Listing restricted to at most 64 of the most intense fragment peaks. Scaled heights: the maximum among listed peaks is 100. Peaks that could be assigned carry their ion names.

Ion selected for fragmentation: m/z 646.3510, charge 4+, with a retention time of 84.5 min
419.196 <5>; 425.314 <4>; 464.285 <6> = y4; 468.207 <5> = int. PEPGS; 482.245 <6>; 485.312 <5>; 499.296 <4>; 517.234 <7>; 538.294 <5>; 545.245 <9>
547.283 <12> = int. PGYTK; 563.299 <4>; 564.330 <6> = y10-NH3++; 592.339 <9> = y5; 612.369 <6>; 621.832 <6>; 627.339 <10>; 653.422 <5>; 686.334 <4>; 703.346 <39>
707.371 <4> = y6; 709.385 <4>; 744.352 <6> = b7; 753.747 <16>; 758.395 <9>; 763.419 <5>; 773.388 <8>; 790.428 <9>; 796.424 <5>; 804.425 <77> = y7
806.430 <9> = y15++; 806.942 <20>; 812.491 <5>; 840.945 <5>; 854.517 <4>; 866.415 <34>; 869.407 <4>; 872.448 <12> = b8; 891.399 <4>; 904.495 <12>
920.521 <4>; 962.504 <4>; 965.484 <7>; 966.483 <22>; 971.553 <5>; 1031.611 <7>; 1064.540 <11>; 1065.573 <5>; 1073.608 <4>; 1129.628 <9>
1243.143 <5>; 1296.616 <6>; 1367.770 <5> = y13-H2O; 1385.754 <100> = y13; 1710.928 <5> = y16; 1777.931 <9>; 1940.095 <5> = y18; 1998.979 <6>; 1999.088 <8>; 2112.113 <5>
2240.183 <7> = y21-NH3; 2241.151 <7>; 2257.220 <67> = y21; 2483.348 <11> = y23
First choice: VPEPGYTKVPEPGSIKVPDQGFIK
Probability: 0.90
Mods: none; Elemental formula: C120H188N28O35; Precursor error: -1.7 ppm; Share of listed intensity explained: 47%; Order not fixed by the main ion series: P2-E3, P4-Y6, P10-E11, P12-V17, G21-K24

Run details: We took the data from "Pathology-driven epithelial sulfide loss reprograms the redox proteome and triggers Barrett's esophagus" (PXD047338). Material from Homo sapiens was analysed. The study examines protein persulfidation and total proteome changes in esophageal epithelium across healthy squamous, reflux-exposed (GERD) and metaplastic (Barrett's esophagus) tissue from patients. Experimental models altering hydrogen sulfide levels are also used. Experimental condition: material: esophageal biopsy. enzyme=trypsin. Acquisition instrument: timsTOF Pro 2.